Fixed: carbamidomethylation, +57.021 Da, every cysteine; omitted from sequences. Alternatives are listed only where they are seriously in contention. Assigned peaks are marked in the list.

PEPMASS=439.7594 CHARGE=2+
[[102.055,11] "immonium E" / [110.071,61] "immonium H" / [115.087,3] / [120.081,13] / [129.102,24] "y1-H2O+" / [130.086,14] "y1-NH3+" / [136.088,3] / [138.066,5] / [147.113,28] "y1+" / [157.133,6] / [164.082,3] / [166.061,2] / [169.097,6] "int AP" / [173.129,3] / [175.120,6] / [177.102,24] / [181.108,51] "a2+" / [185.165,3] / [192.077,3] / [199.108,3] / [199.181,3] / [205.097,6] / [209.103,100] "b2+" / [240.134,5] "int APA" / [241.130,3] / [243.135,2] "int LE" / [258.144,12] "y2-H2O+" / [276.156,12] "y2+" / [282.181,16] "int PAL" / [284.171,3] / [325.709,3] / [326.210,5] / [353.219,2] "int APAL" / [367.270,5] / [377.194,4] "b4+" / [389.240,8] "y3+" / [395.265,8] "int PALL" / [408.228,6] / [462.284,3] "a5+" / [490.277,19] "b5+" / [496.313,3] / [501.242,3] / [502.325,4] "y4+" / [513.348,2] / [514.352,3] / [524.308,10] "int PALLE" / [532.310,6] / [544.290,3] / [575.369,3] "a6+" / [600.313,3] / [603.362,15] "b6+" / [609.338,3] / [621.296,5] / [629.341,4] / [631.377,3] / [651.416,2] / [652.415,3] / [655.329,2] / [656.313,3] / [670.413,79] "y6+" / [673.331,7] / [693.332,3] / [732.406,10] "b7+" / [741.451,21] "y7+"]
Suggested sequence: HAPALLEK (prob. 0.99)
Modifications: none
Chemical formula: C40H67N11O11
Calculated mass: 877.5022 Da
Precursor mass error: +2.4 ppm
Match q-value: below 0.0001
Neutral mass: 877.504 Da
Stretches of unproven order: P3-A4

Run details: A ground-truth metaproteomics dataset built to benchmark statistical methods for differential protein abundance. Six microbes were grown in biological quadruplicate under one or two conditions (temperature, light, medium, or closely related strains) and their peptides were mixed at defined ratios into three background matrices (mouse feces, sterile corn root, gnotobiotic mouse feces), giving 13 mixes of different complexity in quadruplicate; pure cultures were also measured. Cleaved with trypsin. Data were collected with HCD fragmentation on Orbitrap Exploris 480.